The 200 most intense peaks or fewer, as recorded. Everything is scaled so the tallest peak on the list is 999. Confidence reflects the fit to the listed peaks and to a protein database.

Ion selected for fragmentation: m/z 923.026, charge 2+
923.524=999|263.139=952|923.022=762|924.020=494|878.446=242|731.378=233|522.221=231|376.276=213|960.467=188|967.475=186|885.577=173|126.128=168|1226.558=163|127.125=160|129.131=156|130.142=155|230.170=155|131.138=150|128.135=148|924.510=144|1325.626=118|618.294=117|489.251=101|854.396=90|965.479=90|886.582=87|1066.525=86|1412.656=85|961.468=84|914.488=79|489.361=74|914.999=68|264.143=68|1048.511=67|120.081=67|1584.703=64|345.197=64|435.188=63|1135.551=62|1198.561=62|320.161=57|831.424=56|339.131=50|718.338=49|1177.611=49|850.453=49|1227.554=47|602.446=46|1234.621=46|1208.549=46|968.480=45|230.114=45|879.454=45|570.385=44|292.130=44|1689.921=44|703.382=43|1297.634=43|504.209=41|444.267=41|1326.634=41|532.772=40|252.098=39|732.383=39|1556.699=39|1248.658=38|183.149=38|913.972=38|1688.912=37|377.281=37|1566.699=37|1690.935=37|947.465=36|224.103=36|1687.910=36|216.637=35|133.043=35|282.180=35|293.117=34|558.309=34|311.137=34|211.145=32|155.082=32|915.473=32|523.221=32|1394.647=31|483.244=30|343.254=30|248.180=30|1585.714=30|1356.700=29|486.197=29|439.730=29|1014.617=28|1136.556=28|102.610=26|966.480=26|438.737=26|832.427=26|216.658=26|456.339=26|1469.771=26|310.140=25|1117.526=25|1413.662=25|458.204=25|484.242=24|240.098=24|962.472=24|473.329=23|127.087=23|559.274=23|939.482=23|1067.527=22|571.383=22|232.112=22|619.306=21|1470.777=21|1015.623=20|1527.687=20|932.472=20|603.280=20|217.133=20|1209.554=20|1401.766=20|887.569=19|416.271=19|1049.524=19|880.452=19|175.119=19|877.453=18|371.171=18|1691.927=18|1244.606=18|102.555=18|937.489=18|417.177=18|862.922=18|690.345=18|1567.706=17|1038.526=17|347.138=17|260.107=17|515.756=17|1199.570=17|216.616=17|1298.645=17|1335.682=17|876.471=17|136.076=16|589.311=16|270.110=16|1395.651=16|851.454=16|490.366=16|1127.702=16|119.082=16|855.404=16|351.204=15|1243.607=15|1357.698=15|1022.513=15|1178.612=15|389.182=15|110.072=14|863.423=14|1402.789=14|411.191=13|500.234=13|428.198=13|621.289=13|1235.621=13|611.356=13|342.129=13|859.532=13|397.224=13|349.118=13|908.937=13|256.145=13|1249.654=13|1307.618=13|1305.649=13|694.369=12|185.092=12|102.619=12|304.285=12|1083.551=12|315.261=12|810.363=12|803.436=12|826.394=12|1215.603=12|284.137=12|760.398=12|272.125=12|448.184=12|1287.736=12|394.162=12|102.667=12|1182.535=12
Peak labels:
126.128: reporter
127.125: reporter
128.135: reporter
129.131: reporter
130.142: reporter
131.138: reporter
133.043: imm(C(cam))
230.170: cleaved tag
345.197: b1
376.276: y1
377.281: y1 13C
416.271: a2
444.267: b2
489.361: y2
490.366: y2 13C
558.309: b3
602.446: y3
690.345: a4
718.338: b4
831.424: b5
832.427: b5 13C
885.577: y5
886.582: y5 13C
923.022: parent^2
923.524: parent^2 13C
924.020: parent^2 13C2
932.472: a6
960.467: b6
961.468: b6 13C
962.472: b6 13C2
1014.617: y6
1015.623: y6 13C
1127.702: y7
1215.603: a8
1243.607: b8
1244.606: b8 13C
1287.736: y8
1401.766: y9
1469.771: b10
1470.777: b10 13C
Best match: [TMT6plex]-DVNC[Carbamidomethyl]LEPWLIK[TMT6plex] [99%]
Mods: a TMT 6/10/11-plex tag on the N-terminus, carbamidomethylation on C4 and a TMT 6/10/11-plex tag on K11
Formula: C79[13C]8H139N17[15N]2O22S
Intensity explained: 42%
Bond coverage: 9 of 10
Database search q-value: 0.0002
From protein: 3'-5' RNA helicase YTHDC2 (Ythdc2, A0A8I5ZKH1)
Protein positions: 461-471
Precursor neutral mass: 1844.037 Da
Residues the ladder does not order: P7-W8

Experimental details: The sample was sourced from Rattus norvegicus. The study asks how gonadotropin-releasing hormone (GnRH) stimulation changes protein abundance and protein phosphorylation in the rat adenohypophysis, in relation to FSH synthesis and secretion. Male rats received a GnRH analog (gonadorelin) or served as negative controls, three pooled replicates per group. Samples were TMT-labelled, combined, fractionated by high-pH HPLC and analysed for the proteome and an IMAC-enriched phosphoproteome. The sample: material: adenohypophysis; multiplexed conditions: negative control and GnRH (gonadorelin) treated. Digested with trypsin. Tandem mass spectra were obtained on Q Exactive HF by means of HCD fragmentation.